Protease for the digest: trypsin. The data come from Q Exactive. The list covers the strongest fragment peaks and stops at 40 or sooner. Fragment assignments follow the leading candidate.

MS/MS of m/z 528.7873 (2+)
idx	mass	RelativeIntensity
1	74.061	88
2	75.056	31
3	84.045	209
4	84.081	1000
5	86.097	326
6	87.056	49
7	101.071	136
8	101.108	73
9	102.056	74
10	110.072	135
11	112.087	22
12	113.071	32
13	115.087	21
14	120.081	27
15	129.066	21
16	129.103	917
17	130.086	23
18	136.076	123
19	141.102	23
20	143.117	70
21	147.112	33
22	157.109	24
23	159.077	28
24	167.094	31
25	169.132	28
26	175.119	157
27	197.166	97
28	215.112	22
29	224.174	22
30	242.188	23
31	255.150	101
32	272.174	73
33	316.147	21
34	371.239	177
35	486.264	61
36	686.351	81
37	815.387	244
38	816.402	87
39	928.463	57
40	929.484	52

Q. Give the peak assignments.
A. y1+ (175.119), y2+ (272.174), y3+ (371.239), y4+ (486.264), y6+ (686.351), y7+ (815.387), y8+ (928.463), b2+ (242.188), y1-H2O+ (157.109), y2-NH3+ (255.150), b2-H2O+ (224.174), a1+ (101.108), imm(E-H2O) (84.045), imm(K-NH3) (84.081), imm(L/I) (86.097), imm(E) (102.056), imm(R-NH3) (112.087)

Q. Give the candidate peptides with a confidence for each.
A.
- KIEAEDVPR (firm, 99%)